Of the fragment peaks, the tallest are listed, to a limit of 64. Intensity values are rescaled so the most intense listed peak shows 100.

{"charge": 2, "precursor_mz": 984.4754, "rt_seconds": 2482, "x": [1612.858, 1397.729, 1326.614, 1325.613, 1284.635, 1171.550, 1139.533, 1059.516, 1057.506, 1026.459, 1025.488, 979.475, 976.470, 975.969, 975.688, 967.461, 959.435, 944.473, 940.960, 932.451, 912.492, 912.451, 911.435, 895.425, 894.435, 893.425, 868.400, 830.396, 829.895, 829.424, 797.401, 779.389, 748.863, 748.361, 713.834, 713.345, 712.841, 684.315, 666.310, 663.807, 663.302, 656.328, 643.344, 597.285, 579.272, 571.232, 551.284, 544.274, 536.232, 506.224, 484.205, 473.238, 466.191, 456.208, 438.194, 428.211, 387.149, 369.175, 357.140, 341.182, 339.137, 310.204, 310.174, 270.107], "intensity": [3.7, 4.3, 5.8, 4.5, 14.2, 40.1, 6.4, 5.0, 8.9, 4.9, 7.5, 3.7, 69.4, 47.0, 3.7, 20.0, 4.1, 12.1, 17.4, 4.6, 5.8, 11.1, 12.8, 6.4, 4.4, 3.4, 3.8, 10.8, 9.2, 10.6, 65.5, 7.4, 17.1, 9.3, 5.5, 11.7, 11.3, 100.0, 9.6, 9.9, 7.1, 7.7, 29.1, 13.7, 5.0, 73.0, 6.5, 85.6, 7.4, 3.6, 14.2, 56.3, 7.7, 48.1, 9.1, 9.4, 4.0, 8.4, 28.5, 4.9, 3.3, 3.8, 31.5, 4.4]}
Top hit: SPGDVDLLNNNWVAYYK - confident
Molecular formula: C90H130N22O28
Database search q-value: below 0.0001
Assigned peaks:
mz,ion
270.107,internal PGD
310.174,y2
357.140,b4
369.175,internal PGDV
387.149,internal GDVD
428.211,a5
438.194,b5-18
456.208,b5
473.238,y3
484.205,internal PGDVD
544.274,y4
571.232,b6
597.285,internal PGDVDL
643.344,y5
656.328,a7
666.310,b7-18
684.315,b7
748.361,y12-17^2
779.389,b8-18
797.401,b8
829.424,y6
893.425,b9-18
911.435,b9
932.451,y16-17^2
940.960,y16^2
975.969,precursor-17^2
976.470,precursor-17^2 iso1
1025.488,b10
1057.506,y8
1139.533,b11
1171.550,y9
1284.635,y10
1325.613,b12
1326.614,b12 iso1
1397.729,y11

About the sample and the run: The sample was obtained from Flavobacterium sp. F52. Sample conditions: strain: DSM2064 (UW101); material: whole cells; medium: minimal A medium with xyloglucan. Digestion: trypsin. These spectra were measured on Orbitrap Fusion.